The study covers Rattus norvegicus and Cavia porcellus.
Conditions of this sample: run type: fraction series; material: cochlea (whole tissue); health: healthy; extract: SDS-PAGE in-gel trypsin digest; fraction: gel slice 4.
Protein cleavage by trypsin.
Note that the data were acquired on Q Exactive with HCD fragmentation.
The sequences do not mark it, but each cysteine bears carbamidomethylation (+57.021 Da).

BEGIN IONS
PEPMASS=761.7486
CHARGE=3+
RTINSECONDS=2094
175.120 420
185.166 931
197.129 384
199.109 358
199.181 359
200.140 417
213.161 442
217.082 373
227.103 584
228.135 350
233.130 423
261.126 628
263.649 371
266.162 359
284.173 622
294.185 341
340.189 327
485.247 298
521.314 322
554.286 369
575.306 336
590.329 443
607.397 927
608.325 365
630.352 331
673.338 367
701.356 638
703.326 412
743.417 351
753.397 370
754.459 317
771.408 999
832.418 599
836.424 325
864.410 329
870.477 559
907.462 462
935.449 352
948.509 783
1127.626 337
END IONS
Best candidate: ASPPVGGLSYVQGSTQFPLIHK, low
Precursor neutral mass: 2282.224 Da
Peak identities:
| m/z | ion |
|---|---|
| 284.173 | y2 |
| 607.397 | y5 |
| 754.459 | y6 |
| 1127.626 | y10 |
| 266.162 | y2-H2O |
| 228.135 | a3 |